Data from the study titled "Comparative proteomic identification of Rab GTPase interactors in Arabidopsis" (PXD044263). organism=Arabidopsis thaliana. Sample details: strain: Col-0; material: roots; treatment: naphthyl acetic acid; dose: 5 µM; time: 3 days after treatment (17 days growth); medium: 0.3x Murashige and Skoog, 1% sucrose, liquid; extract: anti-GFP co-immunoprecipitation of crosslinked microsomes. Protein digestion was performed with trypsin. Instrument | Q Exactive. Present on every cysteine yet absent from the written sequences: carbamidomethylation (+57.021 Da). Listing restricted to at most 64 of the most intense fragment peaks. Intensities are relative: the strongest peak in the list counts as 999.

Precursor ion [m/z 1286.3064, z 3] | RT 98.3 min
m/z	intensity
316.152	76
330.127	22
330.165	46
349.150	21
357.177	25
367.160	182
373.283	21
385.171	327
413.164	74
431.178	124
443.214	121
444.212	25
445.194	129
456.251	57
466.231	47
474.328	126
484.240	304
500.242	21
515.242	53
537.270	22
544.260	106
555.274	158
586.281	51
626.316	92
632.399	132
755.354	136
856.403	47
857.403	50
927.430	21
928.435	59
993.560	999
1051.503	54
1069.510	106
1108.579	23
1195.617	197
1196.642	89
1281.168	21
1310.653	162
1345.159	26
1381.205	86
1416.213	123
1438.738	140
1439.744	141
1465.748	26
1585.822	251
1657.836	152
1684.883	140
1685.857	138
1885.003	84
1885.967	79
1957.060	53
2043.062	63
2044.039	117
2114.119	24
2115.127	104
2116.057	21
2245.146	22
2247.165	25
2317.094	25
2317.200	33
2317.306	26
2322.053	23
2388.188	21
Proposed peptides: {"IDVDTPGTEVAAETAAAMASASLVFKDSDPTYSATLLK": "90%"}
PTMs: none
Elemental formula: C168H270N40O61S
Precursor error: -0.1 ppm
Explained intensity: 62%
Backbone bonds with an ion: 17 of 37
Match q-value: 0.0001
Measured neutral mass: 3855.897 Da
Explained peaks: [(316.15, "VDT internal"), (330.13, "DVD internal"), (330.17, "TEV internal"), (357.18, "TPGT internal"), (373.28, "y3"), (385.17, "PGTE internal"), (431.18, "DVDT internal"), (443.21, "b4"), (474.33, "y4"), (484.24, "PGTEV internal"), (544.26, "b5"), (555.27, "PGTEVA internal"), (632.40, "y6"), (928.44, "b9"), (993.56, "y9"), (1108.58, "y10"), (1195.62, "y11"), (1310.65, "y12"), (1438.74, "y13"), (1439.74, "y13 isotope"), (1585.82, "y14"), (1684.88, "y15"), (1885.00, "y17"), (2043.06, "y19"), (2114.12, "y20"), (2245.15, "y21")]